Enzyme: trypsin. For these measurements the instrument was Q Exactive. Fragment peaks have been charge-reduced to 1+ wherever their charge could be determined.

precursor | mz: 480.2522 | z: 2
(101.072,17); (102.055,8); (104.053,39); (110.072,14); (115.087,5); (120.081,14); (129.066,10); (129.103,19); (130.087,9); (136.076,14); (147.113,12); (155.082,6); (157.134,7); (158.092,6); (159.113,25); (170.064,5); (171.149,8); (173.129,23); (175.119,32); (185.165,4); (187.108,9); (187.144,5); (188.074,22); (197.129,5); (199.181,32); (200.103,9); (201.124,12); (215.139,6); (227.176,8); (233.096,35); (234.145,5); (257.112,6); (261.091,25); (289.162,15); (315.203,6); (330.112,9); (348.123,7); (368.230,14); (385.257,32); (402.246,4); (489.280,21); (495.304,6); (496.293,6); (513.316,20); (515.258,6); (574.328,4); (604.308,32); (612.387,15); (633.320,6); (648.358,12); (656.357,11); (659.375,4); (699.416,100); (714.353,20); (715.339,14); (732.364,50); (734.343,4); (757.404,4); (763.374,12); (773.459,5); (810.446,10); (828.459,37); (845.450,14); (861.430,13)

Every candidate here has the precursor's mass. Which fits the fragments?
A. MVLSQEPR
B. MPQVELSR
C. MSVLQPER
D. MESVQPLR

It's D: MESVQPLR.

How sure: high
Peak assignments: 175.119: y1 | 385.257: y3 | 513.316: y4 | 612.387: y5 | 699.416: y6 | 828.459: y7 | 261.091: b2 | 348.123: b3 | 158.092: y1-17 | 368.230: y3-17 | 495.304: y4-18 | 496.293: y4-17 | 810.446: y7-18 | 330.112: b3-18 | 233.096: a2 | 101.072: imm(Q) | 102.055: imm(E) | 104.053: imm(M)